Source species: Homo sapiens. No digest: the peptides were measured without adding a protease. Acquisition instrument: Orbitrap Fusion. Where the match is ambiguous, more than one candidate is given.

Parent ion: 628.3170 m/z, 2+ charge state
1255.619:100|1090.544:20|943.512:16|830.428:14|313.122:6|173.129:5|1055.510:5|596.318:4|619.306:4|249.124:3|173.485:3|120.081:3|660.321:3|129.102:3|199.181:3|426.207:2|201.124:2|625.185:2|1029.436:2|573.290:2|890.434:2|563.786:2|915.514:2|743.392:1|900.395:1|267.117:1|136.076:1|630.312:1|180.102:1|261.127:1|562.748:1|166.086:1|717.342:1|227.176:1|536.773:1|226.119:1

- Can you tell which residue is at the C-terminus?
  Phenylalanine, i.e. F.

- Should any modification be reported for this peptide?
  Yes, this peptide carries oxidation on M10.

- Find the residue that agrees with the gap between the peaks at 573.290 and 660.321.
  The match is serine (S): gap 87.031, residue mass 87.032.

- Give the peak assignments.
  - y1, 166.086
- y2, 313.122
- y3, 426.207
- y5, 596.318
- y9, 1055.510
- b2, 201.124
- b5, 573.290
- b6, 660.321
- b7, 717.342
- b8, 830.428
- b9, 943.512
- b10, 1090.544
- y2-CH4SO, 249.124
- b10-H2O^2, 536.773
- a2, 173.129
- a9, 915.514
- precursor-H2O^2, 619.306
- precursor, 1255.619
- internal LL-CO, 199.181
- internal LL, 227.176
- internal LM[Oxidation], 261.127
- immonium F, 120.081

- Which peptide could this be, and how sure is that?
  SLDKESGLLM[Oxidation]F, probability 0.99

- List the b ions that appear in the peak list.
  b2, b5, b6, b7, b8, b9 and b10.

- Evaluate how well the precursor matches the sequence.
  m/z (calc) = 628.3156; error = +2.3 ppm.

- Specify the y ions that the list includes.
  y1, y2, y3, y5 and y9.